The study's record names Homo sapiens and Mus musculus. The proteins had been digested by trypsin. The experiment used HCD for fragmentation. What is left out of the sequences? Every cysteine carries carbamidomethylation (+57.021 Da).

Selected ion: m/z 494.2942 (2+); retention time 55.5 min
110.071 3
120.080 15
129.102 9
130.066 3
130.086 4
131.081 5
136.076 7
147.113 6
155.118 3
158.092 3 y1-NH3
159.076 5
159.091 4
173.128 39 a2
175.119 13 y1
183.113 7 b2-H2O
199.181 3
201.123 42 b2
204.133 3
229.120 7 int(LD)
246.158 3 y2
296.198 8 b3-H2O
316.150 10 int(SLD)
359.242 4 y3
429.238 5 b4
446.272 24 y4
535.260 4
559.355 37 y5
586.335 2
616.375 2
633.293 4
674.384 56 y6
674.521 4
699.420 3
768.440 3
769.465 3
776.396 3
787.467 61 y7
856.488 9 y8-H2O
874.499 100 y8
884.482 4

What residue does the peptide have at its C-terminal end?
That is arginine (R).

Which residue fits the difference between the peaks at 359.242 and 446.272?
The residue matching the gap of 87.030 is serine (S), residue mass 87.032.

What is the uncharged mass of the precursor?
First m/z − 1.00728, then × 2: 986.574 Da.

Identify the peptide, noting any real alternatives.
ISLDLSLAR
Conf.: firm, 99%

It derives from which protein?
Histidine--tRNA ligase, mitochondrial (Hars2, Q99KK9, Mus musculus), residues 318 to 326.

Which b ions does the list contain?
b2 and b4.

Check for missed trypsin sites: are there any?
Zero.